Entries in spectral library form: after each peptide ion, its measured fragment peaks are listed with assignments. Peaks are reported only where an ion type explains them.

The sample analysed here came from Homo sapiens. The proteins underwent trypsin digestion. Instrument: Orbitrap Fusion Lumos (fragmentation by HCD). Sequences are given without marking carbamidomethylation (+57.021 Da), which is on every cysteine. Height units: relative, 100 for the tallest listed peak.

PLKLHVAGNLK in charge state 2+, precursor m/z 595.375
1. [738.427, 100%] y(7)
2. [490.307, 88%] y(9)++
3. [851.511, 83%] y(8)
4. [979.606, 69%] y(9)
5. [129.102, 62%] y(1)-H2O
6. [452.323, 49%] b(4)
7. [586.867, 45%] prec-NH3++
8. [211.144, 42%] b(2)
9. [688.452, 38%] b(6)
10. [183.150, 35%] a(2)
11. [522.322, 35%] b(10)++
12. [589.383, 33%] b(5)
13. [547.351, 32%] y(10)++ 13C
14. [502.299, 28%] y(5)
15. [546.850, 28%] y(10)++
16. [601.366, 28%] y(6)
17. [1043.638, 27%] b(10)
18. [242.186, 26%] y(2)-H2O
19. [147.113, 25%] y(1)
Match confidence: 0.99

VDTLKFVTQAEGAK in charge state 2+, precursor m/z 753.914
1. [950.495, 100%] y(9)
2. [1078.588, 49%] y(10)
3. [316.151, 35%] b(3)
4. [803.428, 30%] y(8)
5. [704.363, 28%] y(7)
6. [647.367, 26%] y(12)++ 13C
7. [646.865, 25%] y(12)++
8. [745.409, 22%] prec-H2O++ 13C
9. [129.102, 21%] y(1)-H2O
10. [411.224, 15%] b(4)-H2O
11. [539.798, 14%] y(10)++
12. [298.140, 14%] b(3)-H2O
13. [275.172, 14%] y(3)
14. [744.907, 13%] prec-H2O++
15. [429.235, 11%] b(4)
16. [596.342, 8%] y(11)++
17. [475.253, 7%] y(5)
18. [1232.651, 7%] b(11)
19. [401.240, 7%] a(4)
20. [603.311, 7%] y(6)
21. [242.187, 6%] int. LK
22. [404.214, 6%] y(4)
23. [215.103, 5%] b(2)
24. [1103.606, 5%] b(10)
25. [557.330, 5%] b(5)
26. [1360.701, 4%] b(13)
27. [386.202, 3%] y(4)-H2O
28. [147.113, 3%] y(1)
29. [680.863, 3%] b(13)++
30. [343.234, 3%] int. TLK
31. [187.108, 3%] a(2)
32. [218.150, 3%] y(2)
Match confidence: 0.99

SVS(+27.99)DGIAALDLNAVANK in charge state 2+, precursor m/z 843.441
1. [1099.612, 100%] y(11)
2. [1028.576, 51%] y(10)
3. [957.538, 40%] y(9)
4. [456.172, 19%] b(5)-H2O
5. [1499.774, 13%] y(15)
6. [332.194, 12%] y(3)
7. [616.343, 11%] y(6)
8. [569.253, 9%] b(6)-H2O
9. [1212.690, 9%] y(12)
10. [159.113, 8%] a(2)
11. [729.426, 8%] y(7)
12. [187.108, 8%] b(2)
13. [302.135, 8%] b(3)
14. [261.155, 8%] y(2)
15. [474.185, 7%] b(5)
16. [711.328, 7%] b(8)-H2O
17. [1384.732, 6%] y(14)
Match confidence: 0.90